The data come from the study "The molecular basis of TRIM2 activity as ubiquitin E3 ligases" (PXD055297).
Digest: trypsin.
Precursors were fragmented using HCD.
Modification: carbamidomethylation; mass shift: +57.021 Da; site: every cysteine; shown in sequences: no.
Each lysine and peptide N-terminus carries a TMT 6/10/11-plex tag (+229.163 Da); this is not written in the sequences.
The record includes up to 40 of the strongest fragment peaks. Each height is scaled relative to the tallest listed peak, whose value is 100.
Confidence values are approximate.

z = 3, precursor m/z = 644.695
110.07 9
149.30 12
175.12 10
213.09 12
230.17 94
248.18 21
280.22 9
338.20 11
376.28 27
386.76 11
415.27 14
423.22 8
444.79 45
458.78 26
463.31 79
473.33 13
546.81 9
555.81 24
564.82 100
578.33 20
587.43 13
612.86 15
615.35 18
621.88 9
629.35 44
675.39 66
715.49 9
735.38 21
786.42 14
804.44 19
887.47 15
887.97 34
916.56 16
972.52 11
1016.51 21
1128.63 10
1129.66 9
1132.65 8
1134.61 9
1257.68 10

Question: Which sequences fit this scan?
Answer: KQGGSPDEPDSK [0.99]

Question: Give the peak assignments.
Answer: 213.09: int PD; 230.17: cleaved tag; 338.20: y4 2+; 376.28: y1; 386.76: b3 2+; 415.27: b4 2+; 458.78: b5 2+; 463.31: y2; 555.81: b7-H2O 2+; 564.82: b7 2+; 578.33: y3; 587.43: b1; 629.35: b8 2+; 675.39: y4; 715.49: b2; 735.38: b10 2+; 786.42: y5-H2O; 916.56: b5; 1016.51: y7; 1257.68: b8